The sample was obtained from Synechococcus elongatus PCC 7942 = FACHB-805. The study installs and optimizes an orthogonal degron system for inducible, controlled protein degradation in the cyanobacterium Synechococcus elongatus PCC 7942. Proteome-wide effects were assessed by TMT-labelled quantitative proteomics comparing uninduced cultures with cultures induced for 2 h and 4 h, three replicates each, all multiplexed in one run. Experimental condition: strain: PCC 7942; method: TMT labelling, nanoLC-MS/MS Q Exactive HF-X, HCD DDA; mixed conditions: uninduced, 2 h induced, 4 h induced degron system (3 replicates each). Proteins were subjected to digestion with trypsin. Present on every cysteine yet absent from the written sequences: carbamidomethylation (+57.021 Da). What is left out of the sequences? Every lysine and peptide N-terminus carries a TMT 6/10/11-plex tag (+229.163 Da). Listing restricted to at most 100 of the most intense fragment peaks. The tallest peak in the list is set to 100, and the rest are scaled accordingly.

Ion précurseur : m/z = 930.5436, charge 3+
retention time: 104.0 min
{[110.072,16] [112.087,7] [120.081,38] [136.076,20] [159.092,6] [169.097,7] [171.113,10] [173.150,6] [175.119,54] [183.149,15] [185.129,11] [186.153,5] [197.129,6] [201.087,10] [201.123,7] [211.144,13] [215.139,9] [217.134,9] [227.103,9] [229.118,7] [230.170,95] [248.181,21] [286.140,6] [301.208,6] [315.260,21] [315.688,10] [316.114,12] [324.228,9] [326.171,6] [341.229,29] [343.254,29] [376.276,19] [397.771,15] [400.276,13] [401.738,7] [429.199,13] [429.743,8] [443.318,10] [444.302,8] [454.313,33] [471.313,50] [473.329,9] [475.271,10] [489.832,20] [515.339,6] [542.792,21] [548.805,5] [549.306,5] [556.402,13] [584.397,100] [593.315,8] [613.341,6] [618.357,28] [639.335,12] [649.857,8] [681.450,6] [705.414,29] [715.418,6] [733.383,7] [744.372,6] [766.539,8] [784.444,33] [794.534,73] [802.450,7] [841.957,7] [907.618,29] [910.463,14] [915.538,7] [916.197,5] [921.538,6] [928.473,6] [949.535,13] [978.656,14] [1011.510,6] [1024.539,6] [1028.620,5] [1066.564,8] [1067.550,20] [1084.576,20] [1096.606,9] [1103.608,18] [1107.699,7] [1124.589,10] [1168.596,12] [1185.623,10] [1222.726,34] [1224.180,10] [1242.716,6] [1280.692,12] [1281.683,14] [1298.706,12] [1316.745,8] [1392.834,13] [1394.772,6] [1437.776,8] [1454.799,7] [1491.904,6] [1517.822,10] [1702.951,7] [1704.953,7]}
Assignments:
mz,ion
175.119,y1 +R
315.688,y5^2
429.743,y7^2 +VE
1084.576,y9 +PE
542.792,y9^2
1185.623,y10 +T
593.315,y10^2
1298.706,y11 +I
649.857,y11^2
1454.799,y13 +GV
784.444,y14^2 +L
841.957,y15^2 +D
1103.608,y20^2
1224.180,y23^2 +GAL
343.254,b1 +L
400.276,b2 +G
471.313,b3 +A
584.397,b4 +L
681.450,b5 +P
794.534,b6 +I
907.618,b7 +L
978.656,b8 +A
1107.699,b9 +E
1222.726,b10 +D
1392.834,b12 +LG
1491.904,b13 +V
613.341,y5-NH3
1066.564,y9-H2O
1067.550,y9-NH3
1168.596,y10-NH3
1280.692,y11-H2O
1281.683,y11-NH3
1437.776,y13-NH3
315.260,a1
443.318,a3
556.402,a4
766.539,a6
171.113,internal-LG
183.149,internal-LP-CO
185.129,internal-AL
197.129,internal-IT-H2O
201.087,internal-AE
201.123,internal-DL-CO
211.144,internal-LP
215.139,internal-IT
227.103,internal-PE
229.118,internal-DL
286.140,internal-DLG
316.114,internal-AED
324.228,internal-LPI
326.171,internal-PEV
341.229,internal-ALR
429.199,internal-LAED
639.335,internal-PILAED
112.087,imm(R-NH3)
230.170,whole tag
Peptide: LGALPILAEDLGVITPEVEALRDR 0.99
Precursor mass error: +6.7 ppm
Intensity explained: 68%
Bonds covered: 18 of 23
Protein: 4-alpha-glucanotransferase (Synpcc7942_1019, Q31PH0)
Order not shown by the fragments: P16-E17, V18-E19, A20-D23